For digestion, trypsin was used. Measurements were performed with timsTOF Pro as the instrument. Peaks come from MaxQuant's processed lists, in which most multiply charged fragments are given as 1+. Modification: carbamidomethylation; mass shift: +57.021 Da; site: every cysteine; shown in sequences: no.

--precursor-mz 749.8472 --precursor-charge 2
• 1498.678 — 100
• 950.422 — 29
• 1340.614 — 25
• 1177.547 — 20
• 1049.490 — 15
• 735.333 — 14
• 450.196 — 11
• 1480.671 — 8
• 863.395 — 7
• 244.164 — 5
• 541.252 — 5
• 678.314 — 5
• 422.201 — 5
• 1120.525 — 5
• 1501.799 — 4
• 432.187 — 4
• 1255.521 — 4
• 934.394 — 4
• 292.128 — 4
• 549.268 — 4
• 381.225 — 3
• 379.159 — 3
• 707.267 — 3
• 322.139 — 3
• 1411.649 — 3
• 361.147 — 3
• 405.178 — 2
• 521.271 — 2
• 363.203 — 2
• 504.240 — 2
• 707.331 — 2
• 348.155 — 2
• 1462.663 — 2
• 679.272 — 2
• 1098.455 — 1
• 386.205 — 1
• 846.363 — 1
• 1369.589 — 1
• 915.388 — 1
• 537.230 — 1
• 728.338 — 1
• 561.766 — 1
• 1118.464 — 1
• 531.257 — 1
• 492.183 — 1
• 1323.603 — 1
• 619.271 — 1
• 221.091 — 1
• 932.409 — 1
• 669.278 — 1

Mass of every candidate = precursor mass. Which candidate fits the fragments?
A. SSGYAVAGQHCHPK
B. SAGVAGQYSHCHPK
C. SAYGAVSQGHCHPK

Selected: C, SAYGAVSQGHCHPK. Match counts for b and y ions: 8 for A, 9 for B and 18 for C.

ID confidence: high, 99%
Peak identities:
y2 244.164
y3 381.225
y4 541.252
y5 678.314
y6 735.333
y7 863.395
y8 950.422
y9 1049.490
y10 1120.525
y11 1177.547
y12 1340.614
y13 1411.649
b3 322.139
b4 379.159
b5 450.196
b6 549.268
b11 1118.464
b12 1255.521
y7-NH3 846.363
y8-H2O 932.409
b4-H2O 361.147
b5-H2O 432.187
b6-H2O 531.257
a5 422.201
a6 521.271
p 1498.678
internal YG 221.091
internal AYG 292.128
internal AVSQ 386.205